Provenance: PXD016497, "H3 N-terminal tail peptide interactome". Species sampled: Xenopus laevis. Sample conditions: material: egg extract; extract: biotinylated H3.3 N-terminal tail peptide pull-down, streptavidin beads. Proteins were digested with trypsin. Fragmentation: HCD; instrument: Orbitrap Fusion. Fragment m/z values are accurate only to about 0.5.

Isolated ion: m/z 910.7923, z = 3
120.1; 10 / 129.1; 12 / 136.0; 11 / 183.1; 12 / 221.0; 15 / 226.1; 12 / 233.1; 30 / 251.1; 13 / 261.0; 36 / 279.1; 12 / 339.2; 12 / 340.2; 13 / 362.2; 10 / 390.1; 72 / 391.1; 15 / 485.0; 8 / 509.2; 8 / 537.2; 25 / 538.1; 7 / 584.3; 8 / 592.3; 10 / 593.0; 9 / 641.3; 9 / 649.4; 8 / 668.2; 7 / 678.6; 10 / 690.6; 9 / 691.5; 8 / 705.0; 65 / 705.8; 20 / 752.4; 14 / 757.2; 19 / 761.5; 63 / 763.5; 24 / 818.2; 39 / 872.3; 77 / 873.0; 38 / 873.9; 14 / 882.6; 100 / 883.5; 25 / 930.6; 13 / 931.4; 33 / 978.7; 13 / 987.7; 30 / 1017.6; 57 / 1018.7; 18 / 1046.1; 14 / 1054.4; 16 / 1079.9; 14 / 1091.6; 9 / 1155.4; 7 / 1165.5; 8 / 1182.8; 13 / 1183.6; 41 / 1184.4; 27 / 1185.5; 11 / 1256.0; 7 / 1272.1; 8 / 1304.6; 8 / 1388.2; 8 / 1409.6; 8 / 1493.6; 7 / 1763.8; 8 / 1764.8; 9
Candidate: EAHFVRTGGVEPQLLEPIPYEFMA
Assignment confidence: 0.99
Elemental formula: C126H188N30O36S | Theoretical neutral mass: 2729.3523 Da | Precursor error: +1.0 ppm | Bond coverage: 12 of 23 | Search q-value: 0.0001 | Precursor neutral mass: 2729.355 Da | Order taken from the database: E1-F4, R6-V10, P19-F22, M23-A24
Peaks accounted for: 120.1 Imm-F, 136.0 Imm-Y, 183.1 b(2)-H2O+, 221.0 y(2)+, 485.0 b(4)+, 584.3 b(5)+, 592.3 b(11)++, 641.3 b(12)++, 705.0 b(13)++, 752.4 b(14)-H2O++, 757.2 y(6)+, 761.5 b(14)++, 818.2 b(15)++, 882.6 b(16)++, 931.4 b(17)++, 978.7 b(18)-H2O++, 987.7 b(18)++, 1054.4 b(10)+, 1155.4 a(11)+, 1165.5 b(11)-H2O+, 1183.6 b(11)+, 1184.4 b(11)+ 13C, 1256.0 b(22)++, 1304.6 y(11)-H2O+, 1763.8 b(16)+, 1764.8 b(16)+ 13C